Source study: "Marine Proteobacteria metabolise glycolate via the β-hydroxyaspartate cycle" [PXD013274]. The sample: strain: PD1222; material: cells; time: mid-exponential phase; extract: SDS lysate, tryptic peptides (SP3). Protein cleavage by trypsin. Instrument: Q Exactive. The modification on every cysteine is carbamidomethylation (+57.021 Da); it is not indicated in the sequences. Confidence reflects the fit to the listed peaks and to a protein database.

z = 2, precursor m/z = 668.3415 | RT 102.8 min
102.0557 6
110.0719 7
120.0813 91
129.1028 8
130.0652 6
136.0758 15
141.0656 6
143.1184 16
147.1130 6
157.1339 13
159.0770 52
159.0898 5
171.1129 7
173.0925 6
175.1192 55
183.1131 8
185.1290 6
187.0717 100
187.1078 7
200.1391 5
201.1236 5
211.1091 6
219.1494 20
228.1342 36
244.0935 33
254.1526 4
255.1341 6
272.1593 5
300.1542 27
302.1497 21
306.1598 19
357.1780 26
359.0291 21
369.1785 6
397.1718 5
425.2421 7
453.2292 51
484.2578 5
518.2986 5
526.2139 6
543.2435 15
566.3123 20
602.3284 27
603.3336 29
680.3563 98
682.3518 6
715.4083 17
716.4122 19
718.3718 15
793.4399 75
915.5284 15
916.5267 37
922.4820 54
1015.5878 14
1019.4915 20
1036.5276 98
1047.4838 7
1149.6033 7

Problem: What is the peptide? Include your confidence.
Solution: DALNEINIFMR
Confidence in the match: very strong

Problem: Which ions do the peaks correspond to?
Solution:
102.0557: imm. E
120.0813: imm. F
157.1339: internal AL-CO
159.0770: a2
175.1192: y1
185.1290: internal AL
187.0717: b2
200.1391: internal LN-CO
228.1342: internal LN
244.0935: internal NE
272.1593: a3
300.1542: b3
306.1598: y2
357.1780: internal LNE
397.1718: b4-NH3
453.2292: y3
526.2139: b5-NH3
543.2435: b5
566.3123: y4
680.3563: y5
793.4399: y6
922.4820: y7
1019.4915: y8-NH3
1036.5276: y8
1149.6033: y9

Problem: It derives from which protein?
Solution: Murein endopeptidase K (Pden_1238, A1B1E9), residues 66 to 76.

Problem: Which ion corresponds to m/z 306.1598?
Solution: The peak at m/z 306.1598 is y2: the last 2 residues (MR), charge 1+.